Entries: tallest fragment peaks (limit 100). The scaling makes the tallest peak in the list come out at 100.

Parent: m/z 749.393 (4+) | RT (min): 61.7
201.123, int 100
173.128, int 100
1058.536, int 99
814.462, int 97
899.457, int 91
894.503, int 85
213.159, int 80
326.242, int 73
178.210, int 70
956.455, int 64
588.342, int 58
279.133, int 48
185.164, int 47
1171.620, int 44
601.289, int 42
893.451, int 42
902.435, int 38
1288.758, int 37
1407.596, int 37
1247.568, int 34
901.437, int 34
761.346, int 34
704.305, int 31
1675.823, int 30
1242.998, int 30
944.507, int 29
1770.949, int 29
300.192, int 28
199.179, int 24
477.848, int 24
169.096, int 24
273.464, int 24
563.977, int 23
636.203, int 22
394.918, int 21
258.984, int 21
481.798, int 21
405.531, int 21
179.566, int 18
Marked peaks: 956.455: y8, 1247.568: y11, 1407.596: y12, 704.305: y12++, 901.437: y16++, 601.289: y16+++, 201.123: b2, 300.192: b3, 588.342: b11-H2O++, 894.503: b17-NH3++, 173.128: a2
Top hit: SLVPALDRIEVPALIC[Carbamidomethyl]GSFSDNNLHTR
Estimated confidence: tentative, 60%
Could also be: anything else [tentative, 40%]
Measured neutral mass: 2993.543 Da

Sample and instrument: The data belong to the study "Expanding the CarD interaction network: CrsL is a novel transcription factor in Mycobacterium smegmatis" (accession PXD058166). The sample derives from Mycolicibacterium smegmatis. Conditions of this sample: material: cells; genotype: ApeB-FLAG; treatment: anhydrotetracycline induction; dose: 10 ng/mL anhydrotetracycline; time: stationary phase (24 h); medium: Middlebrook 7H9 with 0.2% glycerol and 0.05% Tween 80; extract: anti-FLAG immunoprecipitation eluate. Digestion of the proteins employed trypsin. Spectra were acquired by HCD fragmentation; the instrument was Orbitrap Fusion Lumos.